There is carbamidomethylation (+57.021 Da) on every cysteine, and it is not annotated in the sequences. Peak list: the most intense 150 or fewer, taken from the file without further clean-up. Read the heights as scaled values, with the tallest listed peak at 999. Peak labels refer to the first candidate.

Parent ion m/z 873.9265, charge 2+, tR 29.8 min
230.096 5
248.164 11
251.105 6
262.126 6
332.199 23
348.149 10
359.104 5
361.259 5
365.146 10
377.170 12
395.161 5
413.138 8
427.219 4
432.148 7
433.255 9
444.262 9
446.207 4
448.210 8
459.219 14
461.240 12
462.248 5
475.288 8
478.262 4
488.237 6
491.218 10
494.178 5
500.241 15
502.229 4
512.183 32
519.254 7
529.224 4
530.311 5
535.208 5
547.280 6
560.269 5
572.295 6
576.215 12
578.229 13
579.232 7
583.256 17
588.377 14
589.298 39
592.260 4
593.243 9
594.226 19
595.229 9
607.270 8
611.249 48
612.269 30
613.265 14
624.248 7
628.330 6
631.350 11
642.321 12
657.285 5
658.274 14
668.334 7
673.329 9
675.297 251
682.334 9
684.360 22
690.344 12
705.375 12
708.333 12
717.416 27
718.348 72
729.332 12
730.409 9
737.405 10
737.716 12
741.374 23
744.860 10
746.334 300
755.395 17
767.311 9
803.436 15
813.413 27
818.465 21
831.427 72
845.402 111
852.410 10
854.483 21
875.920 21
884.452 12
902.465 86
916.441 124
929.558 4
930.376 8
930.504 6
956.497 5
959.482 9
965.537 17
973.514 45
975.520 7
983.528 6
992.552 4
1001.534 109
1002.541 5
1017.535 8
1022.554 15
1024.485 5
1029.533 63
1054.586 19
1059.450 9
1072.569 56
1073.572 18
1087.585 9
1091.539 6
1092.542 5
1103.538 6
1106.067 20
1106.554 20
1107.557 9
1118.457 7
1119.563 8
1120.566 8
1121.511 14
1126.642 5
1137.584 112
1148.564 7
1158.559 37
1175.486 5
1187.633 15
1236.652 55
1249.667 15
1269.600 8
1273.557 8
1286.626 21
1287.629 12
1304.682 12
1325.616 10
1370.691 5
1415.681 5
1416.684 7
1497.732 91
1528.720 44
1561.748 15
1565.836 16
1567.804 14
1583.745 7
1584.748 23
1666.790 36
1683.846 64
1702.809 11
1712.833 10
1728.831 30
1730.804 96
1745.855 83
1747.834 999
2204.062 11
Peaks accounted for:
y3 377.170
y4 491.218
y6 675.297
y7 746.334
y8 845.402
y9 916.441
y10 1029.533
y11 1158.559
y12 1286.626
y13 1415.681
y13^2 708.333
b3 332.199
b4 461.240
b5 589.298
b6 718.348
b7 831.427
b8 902.465
b9 1001.534
b10 1072.569
b13 1370.691
y6-H2O 657.285
y6-NH3 658.274
y12-NH3 1269.600
b7-H2O 813.413
b8-H2O 884.452
b9-H2O 983.528
b15-NH3 1583.745
a6 690.344
a7 803.436
b4 13C 462.248
b9 13C 1002.541
b10 13C 1073.572
y12 13C 1287.629
y13 13C 1416.684
Proposed peptides:
#1 AFLEQELAVAPSNDDK (highly likely, 90%)
Modifications: none; Precursor mass error: -5.0 ppm; Bonds covered: 10 of 15; Order not fixed by the main ion series: A1-L3, P11-S12, D14-K16
Probable co-eluting peptide: YSNM[Oxidation]VNGFTELNLTK/2 at m/z 873.93, with b2 251.105, b3 365.146, y4 475.288, b4 512.183, y5 588.377, b5 611.249, y6 717.416, y7 818.465, y8 965.537, y9 1022.554

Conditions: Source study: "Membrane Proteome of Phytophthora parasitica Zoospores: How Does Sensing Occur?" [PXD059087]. The sample derives from Phytophthora nicotianae. Recorded for this sample: material: zoospore flagella membrane fraction; time: zoospore stage; medium: V8 liquid medium, then 2% water agar for 7 days, zoospores released in water; extract: membrane-enriched (Mem-PER), SDS-PAGE gel band in-gel tryptic digest. Digestion of the proteins employed trypsin. What were the spectra measured on? timsTOF Pro.